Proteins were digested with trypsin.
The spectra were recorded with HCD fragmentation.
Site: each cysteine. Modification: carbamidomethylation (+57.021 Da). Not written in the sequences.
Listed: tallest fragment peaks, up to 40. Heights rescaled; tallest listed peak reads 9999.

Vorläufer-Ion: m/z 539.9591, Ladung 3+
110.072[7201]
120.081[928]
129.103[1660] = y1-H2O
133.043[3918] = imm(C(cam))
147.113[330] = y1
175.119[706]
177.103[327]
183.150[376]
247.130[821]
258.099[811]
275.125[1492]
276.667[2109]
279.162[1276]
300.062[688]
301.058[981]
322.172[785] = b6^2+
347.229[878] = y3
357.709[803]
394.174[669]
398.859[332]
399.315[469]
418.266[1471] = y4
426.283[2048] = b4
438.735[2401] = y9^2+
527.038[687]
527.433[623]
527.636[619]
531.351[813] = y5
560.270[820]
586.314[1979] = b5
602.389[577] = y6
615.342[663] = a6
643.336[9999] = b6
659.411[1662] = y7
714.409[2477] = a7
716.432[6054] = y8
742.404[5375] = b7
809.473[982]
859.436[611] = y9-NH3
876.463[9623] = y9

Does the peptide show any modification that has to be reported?
No, none to report.

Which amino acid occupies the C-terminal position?
Lysine, symbol K.

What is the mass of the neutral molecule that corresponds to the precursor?
M = (m/z − 1.00728) × 3 = 1616.855 Da.

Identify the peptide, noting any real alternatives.
#1 RGLVCGVCGGALASLK (high)

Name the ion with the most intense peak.
m/z 643.336, ion b6, the first 6 residues (RGLVCG), charge 1+.